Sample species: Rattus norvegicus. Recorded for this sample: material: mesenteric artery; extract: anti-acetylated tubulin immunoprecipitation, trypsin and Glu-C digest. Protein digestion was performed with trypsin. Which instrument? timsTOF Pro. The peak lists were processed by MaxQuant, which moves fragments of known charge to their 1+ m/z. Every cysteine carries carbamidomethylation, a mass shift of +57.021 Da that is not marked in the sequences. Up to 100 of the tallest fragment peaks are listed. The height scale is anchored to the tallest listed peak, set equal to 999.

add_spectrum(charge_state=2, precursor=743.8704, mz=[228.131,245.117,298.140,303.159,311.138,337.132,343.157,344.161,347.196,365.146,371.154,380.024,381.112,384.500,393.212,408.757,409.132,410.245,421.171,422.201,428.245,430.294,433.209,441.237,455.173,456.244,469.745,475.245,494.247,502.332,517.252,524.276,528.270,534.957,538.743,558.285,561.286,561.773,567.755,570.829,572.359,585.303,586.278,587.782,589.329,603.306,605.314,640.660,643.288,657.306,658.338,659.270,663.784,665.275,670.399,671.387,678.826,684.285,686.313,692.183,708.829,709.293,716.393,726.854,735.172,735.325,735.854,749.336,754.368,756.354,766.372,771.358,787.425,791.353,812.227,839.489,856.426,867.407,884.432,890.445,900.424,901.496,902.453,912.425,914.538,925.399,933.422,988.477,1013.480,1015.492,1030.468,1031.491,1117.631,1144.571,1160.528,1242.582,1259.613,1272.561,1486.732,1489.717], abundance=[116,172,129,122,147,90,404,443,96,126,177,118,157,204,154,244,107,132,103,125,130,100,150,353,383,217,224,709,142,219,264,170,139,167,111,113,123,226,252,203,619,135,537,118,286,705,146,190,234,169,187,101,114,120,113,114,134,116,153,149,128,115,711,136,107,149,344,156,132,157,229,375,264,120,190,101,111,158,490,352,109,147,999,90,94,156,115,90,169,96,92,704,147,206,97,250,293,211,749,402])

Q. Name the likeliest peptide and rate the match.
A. LNDLEDALQQAKE (very strong)

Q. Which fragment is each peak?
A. y3 (347.196) | y4 (475.245) | y5 (603.306) | y6 (716.393) | y7 (787.425) | y8 (902.453) | y9 (1031.491) | y10 (1144.571) | y11 (1259.613) | b2 (228.131) | b3 (343.157) | b4 (456.244) | b7 (771.358) | b8 (884.432) | y5-H2O (585.303) | y5-NH3 (586.278) | y9-H2O (1013.480) | y11-NH3 (1242.582) | y12-NH3^2 (678.826) | b8-NH3 (867.407) | a4 (428.245) | precursor (1486.732)

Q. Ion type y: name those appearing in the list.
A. y3, y4, y5, y6, y7, y8, y9, y10 and y11.